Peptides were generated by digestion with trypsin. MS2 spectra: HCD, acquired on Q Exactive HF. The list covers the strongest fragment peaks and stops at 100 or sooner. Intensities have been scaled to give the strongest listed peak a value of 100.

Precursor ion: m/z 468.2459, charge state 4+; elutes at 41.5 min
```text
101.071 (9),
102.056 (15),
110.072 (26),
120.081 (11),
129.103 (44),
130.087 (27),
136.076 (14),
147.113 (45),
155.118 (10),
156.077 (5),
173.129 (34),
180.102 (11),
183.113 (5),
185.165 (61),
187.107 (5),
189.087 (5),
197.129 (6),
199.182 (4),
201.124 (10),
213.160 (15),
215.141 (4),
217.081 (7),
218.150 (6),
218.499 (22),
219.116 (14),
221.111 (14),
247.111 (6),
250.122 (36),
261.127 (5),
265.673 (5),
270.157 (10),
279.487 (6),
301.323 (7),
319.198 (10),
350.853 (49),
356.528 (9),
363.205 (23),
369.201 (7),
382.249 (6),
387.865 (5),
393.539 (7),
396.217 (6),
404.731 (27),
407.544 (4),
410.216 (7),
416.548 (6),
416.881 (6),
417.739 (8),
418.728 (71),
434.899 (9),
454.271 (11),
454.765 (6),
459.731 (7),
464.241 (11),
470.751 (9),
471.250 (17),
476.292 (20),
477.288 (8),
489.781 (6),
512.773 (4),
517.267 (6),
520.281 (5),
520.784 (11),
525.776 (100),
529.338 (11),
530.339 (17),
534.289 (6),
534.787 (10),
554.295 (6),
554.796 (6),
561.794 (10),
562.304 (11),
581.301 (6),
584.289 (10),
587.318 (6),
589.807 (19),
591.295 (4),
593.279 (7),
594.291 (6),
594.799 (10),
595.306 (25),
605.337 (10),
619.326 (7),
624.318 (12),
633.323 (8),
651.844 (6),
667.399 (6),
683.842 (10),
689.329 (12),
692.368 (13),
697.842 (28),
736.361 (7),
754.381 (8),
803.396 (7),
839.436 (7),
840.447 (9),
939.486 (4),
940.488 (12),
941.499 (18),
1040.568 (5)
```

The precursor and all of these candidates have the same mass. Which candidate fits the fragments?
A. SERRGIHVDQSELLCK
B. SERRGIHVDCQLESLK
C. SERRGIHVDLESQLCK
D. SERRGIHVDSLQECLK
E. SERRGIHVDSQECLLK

It's A: SERRGIHVDQSELLCK.

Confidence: 99%
Marked peaks: 101.07: imm. Q, 102.06: imm. E, 110.07: imm. H, 129.10: y1-H2O, 130.09: y1-NH3, 147.11: y1, 189.09: a2, 217.08: b2, 250.12: y2, 279.49: b7^3, 350.85: b9^3, 363.21: y3, 393.54: b10^3, 410.22: b7-NH3^2, 418.73: b7^2, 476.29: y4, 517.27: b9-NH3^2, 525.78: b9^2, 587.32: y5-H2O, 589.81: b10^2, 605.34: y5, 624.32: b11-H2O^2, 633.32: b11^2, 689.33: b12-NH3^2, 692.37: y6, 697.84: b12^2, 754.38: b13^2, 803.40: y7-NH3